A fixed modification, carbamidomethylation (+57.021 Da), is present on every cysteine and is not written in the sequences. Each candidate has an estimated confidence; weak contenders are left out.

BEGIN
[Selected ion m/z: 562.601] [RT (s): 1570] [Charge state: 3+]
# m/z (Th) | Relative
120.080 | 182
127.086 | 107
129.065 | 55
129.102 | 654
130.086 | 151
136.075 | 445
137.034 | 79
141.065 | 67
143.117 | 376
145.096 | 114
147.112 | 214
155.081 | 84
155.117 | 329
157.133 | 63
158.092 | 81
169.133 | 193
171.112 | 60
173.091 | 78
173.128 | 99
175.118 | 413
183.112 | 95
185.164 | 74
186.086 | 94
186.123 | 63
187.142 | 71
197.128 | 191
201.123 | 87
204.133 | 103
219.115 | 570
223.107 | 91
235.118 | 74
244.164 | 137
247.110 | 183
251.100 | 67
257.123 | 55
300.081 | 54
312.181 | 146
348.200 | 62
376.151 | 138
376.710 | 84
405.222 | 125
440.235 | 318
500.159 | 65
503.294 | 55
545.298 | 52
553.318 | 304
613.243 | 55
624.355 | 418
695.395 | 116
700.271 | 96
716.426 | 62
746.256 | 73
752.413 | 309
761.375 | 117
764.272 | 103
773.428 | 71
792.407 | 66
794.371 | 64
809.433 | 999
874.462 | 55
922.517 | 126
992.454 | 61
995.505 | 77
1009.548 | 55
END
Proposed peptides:
- M[+15.9949]VEADDSLGGAAIQHR: almost certain
PTMs: oxidation on M1
Cleavages seen: 11 of 15
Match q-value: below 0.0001
Protein match: Gelsolin-like domain-containing protein (PTTT1_LOCUS46913, A0A8J9TX63)
Protein positions: 108-123
Taxon: Phaeodactylum tricornutum
Order not fixed by the main ion series: M1-V2, A4-D6, Q14-H15
Fragment annotation:
175.118,y1
440.235,y3
553.318,y4
624.355,y5
695.395,y6
348.200,y6(2+)
752.413,y7
376.710,y7(2+)
809.433,y8
405.222,y8(2+)
922.517,y9
1009.548,y10
247.110,b2
376.151,b3
764.272,b7
158.092,y1-NH3
792.407,y8-NH3
183.112,b2-CH4SO
613.243,b6-CH4SO
700.271,b7-CH4SO
746.256,b7-H2O
219.115,a2
129.065,int GA
143.117,int LG-CO
171.112,int LG
173.128,int SL-CO
186.086,int GGA
201.123,int SL
257.123,int GGAA

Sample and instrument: organism=Phaeodactylum tricornutum. Recorded for this sample: material: cells. The proteins underwent trypsin digestion. Measured on Q Exactive Plus.